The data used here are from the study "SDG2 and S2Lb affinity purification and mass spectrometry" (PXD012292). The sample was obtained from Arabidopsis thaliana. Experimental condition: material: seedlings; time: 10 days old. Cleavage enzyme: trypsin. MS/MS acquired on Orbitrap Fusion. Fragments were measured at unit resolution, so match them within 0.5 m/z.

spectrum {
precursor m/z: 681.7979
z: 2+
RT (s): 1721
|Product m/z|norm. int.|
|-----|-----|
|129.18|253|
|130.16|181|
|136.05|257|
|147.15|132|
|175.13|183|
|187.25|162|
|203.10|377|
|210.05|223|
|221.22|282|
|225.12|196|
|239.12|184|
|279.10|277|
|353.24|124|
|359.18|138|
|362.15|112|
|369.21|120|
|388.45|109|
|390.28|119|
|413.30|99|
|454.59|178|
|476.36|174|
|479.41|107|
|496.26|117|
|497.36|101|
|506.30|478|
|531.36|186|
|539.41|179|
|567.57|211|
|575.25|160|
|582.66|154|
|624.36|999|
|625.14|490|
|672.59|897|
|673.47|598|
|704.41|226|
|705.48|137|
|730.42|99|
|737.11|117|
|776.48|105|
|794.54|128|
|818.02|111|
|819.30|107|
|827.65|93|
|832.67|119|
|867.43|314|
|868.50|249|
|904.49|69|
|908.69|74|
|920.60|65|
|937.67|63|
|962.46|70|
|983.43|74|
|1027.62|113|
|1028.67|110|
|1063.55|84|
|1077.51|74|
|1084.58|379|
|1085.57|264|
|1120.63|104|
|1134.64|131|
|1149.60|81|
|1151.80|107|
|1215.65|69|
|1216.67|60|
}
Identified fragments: 147.15 -> y(1) | 362.15 -> y(4) | 506.30 -> y(6) | 704.41 -> y(8) | 867.43 -> y(9) | 1027.62 -> y(10) | 1084.58 -> y(11) | 279.10 -> b(2) | 496.26 -> b(4) | 129.18 -> y(1)-18 | 983.43 -> b(9)-18 | 672.59 -> p-18(2+) | 136.05 -> imm(Y) | 1085.57 -> y(11) isotope
Proposed sequence: MM[Oxidation]GC[Carbamidomethyl]YVVGSAGSK
Match confidence: medium
Lower-ranked matches: M[Oxidation]MGC[Carbamidomethyl]YVVGSAGSK (very low)
Same sequence; the site is what is uncertain.